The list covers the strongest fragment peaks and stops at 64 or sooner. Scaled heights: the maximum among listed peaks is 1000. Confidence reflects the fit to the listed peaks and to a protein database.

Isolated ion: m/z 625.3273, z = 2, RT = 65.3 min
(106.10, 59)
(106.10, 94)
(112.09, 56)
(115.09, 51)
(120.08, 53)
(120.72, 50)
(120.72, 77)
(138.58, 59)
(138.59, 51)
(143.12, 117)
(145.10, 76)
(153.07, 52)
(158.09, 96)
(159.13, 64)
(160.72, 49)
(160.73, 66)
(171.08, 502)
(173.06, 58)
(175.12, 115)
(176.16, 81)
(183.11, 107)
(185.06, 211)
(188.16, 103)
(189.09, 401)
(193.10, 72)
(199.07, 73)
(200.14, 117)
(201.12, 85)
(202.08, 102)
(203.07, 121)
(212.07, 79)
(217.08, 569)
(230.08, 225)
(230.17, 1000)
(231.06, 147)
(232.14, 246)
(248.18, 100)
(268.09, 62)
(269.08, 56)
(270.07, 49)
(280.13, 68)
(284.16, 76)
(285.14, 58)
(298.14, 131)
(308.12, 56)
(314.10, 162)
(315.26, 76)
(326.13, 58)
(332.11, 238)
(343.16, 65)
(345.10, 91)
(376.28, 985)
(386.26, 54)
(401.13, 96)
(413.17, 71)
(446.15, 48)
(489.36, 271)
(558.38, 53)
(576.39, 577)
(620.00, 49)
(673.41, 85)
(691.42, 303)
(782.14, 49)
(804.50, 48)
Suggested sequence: TDDNLDSLK[+229.1629]
Conf.: firm
Lower-ranked matches: n/a
PTMs: a TMT 6/10/11-plex tag on K9 | Share of listed intensity explained: 63% | Bond coverage: 7 of 8 | Precursor neutral mass: 1248.640 Da
Fragment annotation: 183.11 is internal-SL-H2O, 185.06 is internal-DS-H2O, 189.09 is a2, 199.07 is b2-H2O, 201.12 is internal-SL, 202.08 is internal-DN-CO, 203.07 is internal-DS, 217.08 is b2, 230.08 is internal-DN, 230.17 is intact tag, 231.06 is internal-DD, 314.10 is b3-H2O, 332.11 is b3, 343.16 is internal-DNL, 345.10 is internal-DDN, 376.28 is y1, 446.15 is b4, 489.36 is y2, 558.38 is y3-H2O, 576.39 is y3, 673.41 is y4-H2O, 691.42 is y4, 804.50 is y5

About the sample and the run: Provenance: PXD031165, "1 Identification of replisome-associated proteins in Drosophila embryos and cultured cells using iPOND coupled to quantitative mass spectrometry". The sample is from Drosophila melanogaster. Sample conditions: material: whole embryos; time: 3-5 h after egg laying (post-MZT); extract: iPOND streptavidin pull-down of EdU-labelled nascent chromatin; multiplexed conditions: EdU pulse and thymidine chase replicates. Digestion protease: trypsin. The method of fragmentation was HCD.